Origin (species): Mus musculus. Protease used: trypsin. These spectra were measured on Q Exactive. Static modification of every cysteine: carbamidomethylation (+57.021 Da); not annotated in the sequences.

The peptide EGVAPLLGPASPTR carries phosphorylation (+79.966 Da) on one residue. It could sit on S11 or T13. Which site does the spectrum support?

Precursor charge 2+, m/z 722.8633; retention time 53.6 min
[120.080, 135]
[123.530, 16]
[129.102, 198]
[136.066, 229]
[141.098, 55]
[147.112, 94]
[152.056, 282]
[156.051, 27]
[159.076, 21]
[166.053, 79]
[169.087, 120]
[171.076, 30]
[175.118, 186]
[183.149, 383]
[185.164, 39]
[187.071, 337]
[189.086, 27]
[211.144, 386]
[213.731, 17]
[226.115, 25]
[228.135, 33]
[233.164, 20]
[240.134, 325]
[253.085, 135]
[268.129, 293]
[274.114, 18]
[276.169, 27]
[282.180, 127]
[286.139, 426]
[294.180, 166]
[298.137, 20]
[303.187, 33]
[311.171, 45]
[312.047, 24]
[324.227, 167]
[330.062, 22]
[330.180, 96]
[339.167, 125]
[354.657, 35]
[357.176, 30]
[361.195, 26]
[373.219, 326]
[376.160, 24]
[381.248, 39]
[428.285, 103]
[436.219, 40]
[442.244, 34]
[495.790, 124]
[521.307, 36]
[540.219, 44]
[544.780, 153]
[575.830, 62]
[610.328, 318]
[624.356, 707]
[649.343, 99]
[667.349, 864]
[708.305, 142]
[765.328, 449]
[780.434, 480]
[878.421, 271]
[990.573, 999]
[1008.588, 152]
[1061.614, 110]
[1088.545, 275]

The fragment evidence, y2 at 276.169 and y3 at 373.219, agrees with S11 but not with T13. Site assignment: S11 (EGVAPLLGPAS[Phospho]PTR).

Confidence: very strong, 99%
Ion assignments: a2 159.08 | y1 175.12 | internal PL-CO 183.15 | b2 187.07 | internal PL 211.14 | internal GVA 228.14 | b3-H2O 268.13 | y2 276.17 | internal APL 282.18 | b3 286.14 | internal PLL 324.23 | b4-H2O 339.17 | b4 357.18 | y3 373.22 | internal VAPL 381.25 | b5-H2O 436.22 | y4-H3PO4 442.24 | y10-H3PO4^2+ 495.79 | y4 540.22 | y10^2+ 544.78 | y6-H3PO4 610.33 | y13-H2O^2+ 649.34 | y7-H3PO4 667.35 | y6 708.31 | y7 765.33 | y8-H3PO4 780.43 | y8 878.42 | y10-H3PO4 990.57 | y11-H3PO4 1061.61 | y10 1088.55